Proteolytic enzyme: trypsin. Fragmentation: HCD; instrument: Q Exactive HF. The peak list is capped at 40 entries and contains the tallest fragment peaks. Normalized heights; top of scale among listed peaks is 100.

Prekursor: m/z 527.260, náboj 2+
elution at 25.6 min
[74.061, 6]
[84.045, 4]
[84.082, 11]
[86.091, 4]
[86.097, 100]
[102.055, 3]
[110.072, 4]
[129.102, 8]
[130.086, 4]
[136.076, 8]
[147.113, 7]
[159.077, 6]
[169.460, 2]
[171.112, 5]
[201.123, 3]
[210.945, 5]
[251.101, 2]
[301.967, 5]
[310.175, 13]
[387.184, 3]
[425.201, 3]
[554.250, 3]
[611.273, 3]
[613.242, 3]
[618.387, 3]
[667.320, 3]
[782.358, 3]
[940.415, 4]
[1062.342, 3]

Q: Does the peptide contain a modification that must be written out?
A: None.

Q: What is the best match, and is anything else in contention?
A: IGTDIEDYK (prob. 0.99)

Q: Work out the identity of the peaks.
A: immonium L/I (86.10) | y2 (310.18) | immonium K-NH3 (84.08) | immonium Y (136.08) | y1-H2O (129.10) | y1 (147.11) | int. GT (159.08) | immonium T (74.06) | b2 (171.11) | y8 (940.42) | y1-NH3 (130.09) | immonium E-H2O (84.05) | y6 (782.36) | y5 (667.32) | y3 (425.20) | immonium E (102.06) | b4 (387.18) | y4 (554.25)